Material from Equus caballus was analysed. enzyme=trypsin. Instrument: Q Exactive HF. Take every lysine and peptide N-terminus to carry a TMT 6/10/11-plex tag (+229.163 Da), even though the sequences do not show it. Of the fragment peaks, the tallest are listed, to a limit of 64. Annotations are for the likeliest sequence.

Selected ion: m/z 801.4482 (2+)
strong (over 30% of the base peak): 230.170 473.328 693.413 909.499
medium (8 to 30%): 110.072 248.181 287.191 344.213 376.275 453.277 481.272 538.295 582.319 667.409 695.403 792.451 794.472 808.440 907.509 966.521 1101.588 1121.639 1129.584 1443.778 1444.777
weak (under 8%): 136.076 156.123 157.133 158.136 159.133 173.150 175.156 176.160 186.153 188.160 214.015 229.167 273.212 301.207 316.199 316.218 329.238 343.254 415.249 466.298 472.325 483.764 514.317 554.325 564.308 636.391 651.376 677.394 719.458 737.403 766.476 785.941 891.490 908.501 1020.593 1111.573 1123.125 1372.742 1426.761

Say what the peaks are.
y1: 376.275
y2: 473.328
y3: 636.391
y4: 693.413
y5: 808.440
y6: 907.509
y7: 1020.593
y8: 1121.639
b1: 287.191
b2: 344.213
b3: 481.272
b4: 582.319
b5: 695.403
b6: 794.472
b7: 909.499
b8: 966.521
b8^2+: 483.764
b9: 1129.584
b4-H2O: 564.308
b5-H2O: 677.394
b7-H2O: 891.490
b9-H2O: 1111.573
a2: 316.218
a3: 453.277
a4: 554.325
a5: 667.409
a6: 766.476
a9: 1101.588
precursor-H2O^2+: 792.451
immonium H: 110.072
immonium Y: 136.076
cleaved tag: 230.170
y6 13C: 908.501

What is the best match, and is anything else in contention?
GGHTLVDGYPK
ID confidence: 0.99
Also possible: n/a

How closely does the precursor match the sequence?
Calculated m/z: 801.4562; error: -10.0 ppm.

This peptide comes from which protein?
Hemopexin (HPX, F6X1I8), residues 333 to 343.

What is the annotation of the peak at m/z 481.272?
The signal at m/z 481.272 corresponds to b3, namely the first 3 residues (GGH), charge 1+.

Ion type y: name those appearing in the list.
y1, y2, y3, y4, y5, y6, y7 and y8.